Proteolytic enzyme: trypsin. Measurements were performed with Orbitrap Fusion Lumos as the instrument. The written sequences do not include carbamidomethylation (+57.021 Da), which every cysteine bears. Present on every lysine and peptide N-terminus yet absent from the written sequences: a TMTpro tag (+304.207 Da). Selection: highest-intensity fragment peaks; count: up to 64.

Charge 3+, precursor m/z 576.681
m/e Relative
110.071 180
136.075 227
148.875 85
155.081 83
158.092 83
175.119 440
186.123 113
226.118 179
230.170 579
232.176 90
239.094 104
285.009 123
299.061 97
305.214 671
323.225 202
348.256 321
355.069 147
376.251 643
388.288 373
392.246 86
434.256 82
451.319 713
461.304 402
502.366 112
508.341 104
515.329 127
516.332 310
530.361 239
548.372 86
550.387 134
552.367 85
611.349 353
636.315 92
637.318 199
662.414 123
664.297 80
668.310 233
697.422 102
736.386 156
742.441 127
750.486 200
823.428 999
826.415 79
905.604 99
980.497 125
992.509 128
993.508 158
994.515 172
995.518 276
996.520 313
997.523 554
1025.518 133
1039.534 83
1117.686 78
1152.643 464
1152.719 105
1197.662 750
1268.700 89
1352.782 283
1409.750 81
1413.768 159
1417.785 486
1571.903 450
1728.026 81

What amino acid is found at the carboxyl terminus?
K, lysine.

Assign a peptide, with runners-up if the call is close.
APKPDCK
Posterior probability: 85%

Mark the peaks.
823.428 y_4 | 451.319 y_1 | 305.214 cleaved tag | 376.251 b_1 | 611.349 y_2 | 348.256 a_1 | 1352.782 y_6 | 742.441 internal PKPD | 905.604 b_3 | 1728.026 p | 1117.686 b_5

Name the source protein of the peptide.
RAB6-interacting golgin (Gorab, Q8BRM2), residues 126 to 132.

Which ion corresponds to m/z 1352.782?
At m/z 1352.782 the ion is y_6, which denotes the last 6 residues (PKPDCK), charge 1+.